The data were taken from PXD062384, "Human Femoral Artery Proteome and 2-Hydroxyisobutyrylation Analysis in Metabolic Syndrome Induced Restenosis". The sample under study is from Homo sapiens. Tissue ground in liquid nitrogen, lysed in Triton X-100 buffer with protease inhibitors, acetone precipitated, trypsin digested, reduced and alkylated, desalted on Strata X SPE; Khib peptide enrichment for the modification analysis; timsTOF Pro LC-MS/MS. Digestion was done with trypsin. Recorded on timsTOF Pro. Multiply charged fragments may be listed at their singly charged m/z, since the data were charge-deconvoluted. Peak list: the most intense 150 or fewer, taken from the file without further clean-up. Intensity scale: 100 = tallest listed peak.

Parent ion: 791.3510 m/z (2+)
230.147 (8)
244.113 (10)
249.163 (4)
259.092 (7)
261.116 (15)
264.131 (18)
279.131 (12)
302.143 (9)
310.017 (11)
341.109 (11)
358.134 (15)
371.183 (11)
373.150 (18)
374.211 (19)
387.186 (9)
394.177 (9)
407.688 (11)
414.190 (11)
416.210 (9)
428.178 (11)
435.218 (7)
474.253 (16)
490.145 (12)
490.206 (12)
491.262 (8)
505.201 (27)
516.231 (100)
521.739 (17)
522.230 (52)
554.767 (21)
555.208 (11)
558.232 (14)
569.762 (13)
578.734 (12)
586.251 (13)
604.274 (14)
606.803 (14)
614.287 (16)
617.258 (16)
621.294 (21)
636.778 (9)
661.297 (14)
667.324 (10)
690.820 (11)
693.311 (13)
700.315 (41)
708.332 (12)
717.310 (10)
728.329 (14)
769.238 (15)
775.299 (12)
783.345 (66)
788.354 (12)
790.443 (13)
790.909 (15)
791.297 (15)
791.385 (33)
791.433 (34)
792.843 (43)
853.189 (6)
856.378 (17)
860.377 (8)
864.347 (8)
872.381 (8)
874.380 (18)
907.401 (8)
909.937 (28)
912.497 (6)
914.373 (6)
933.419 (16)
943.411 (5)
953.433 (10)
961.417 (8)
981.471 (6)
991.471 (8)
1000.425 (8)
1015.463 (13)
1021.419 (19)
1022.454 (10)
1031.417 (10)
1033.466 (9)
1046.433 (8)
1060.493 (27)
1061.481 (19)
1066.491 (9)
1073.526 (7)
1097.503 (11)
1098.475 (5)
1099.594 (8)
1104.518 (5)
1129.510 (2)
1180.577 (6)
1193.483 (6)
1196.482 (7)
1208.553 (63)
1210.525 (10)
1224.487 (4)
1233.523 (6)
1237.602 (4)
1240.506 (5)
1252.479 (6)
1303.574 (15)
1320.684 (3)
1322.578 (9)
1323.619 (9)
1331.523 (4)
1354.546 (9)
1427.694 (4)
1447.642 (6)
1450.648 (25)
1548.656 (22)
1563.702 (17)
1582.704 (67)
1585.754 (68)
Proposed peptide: KEEEPSSSSVFNQN
P(correct): 90%
Other possibilities: nothing close
Precursor mass error: -5.1 ppm
Explained intensity: 27%
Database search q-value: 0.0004
Specificity: one end was not made by the enzyme
Order not fixed by the main ion series: K1-E3, P5-S6, Q13-N14
Ions assigned:
mz,ion
261.116,y2
522.230,y4
621.294,y5
708.332,y6
1066.491,y10
387.186,b3
516.231,b4
700.315,b6
394.177,b7++
874.380,b8
961.417,b9
1060.493,b10
604.274,b11++
661.297,b12++
358.134,y3-NH3
505.201,y4-NH3
856.378,b8-H2O
943.411,b9-H2O
521.739,b10-H2O++
1303.574,b12-H2O
230.147,a2
933.419,a9